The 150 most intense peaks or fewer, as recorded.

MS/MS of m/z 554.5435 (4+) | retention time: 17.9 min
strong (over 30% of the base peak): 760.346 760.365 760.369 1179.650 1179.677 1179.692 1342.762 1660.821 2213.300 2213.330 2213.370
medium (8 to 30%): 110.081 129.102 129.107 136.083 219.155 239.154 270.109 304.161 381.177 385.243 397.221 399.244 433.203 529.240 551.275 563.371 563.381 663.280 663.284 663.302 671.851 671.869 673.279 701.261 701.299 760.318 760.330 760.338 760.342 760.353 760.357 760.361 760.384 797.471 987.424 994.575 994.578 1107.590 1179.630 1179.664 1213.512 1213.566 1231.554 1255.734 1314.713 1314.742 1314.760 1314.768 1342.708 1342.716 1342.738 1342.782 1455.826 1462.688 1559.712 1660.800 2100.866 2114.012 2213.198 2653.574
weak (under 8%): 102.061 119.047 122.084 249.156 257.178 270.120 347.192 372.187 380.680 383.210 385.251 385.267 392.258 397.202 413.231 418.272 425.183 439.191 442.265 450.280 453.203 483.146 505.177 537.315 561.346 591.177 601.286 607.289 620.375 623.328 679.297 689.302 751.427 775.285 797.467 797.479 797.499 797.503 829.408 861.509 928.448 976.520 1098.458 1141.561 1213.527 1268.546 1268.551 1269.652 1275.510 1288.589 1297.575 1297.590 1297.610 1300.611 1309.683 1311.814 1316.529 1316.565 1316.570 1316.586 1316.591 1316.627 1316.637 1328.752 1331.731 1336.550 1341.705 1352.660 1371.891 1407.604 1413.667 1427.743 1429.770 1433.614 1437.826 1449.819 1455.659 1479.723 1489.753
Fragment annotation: y2 304.161 | y3 433.203 | y5 663.302 | y6 760.346 | y6²⁺ 380.680 | b4 450.280 | b5 563.371 | b7 797.479 | b7²⁺ 399.244 | b11 1179.664 | b12 1342.716 | b12²⁺ 671.869 | b13 1455.826 | y10-NH3 1231.554 | y11-NH3 1288.589 | b13-H2O 1437.826 | a12 1314.742
Top candidate: VPRPIPHIGPDYIPTEEER - high, 90%
Modified residues: none
Elemental formula: C100H155N27O30
Monoisotopic mass: 2214.1433 Da
Explained intensity: 14%
Cleavages seen: 9 of 18
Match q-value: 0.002
From protein: OCIA domain-containing protein 1 (OCIAD1, Q9NX40)
Residues: 14-32
Residues whose order the peaks leave open: V1-P4, P6-H7, I8-D11, T15-E16, E18-R19

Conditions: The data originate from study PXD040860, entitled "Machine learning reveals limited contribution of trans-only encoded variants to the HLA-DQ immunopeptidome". Source organism: Homo sapiens. Experimental condition: run type: fraction series; strain: IHW09023; material: HLA-homozygous B lymphoblastoid cells; medium: RPMI with 15% fetal bovine serum and sodium pyruvate; extract: HLA-DQ-bound peptides (SPVL3 antibody affinity eluate); fraction: RP-HPLC fraction 21. Digestion protocol: none (no protease). For these measurements the instrument was TripleTOF 5600.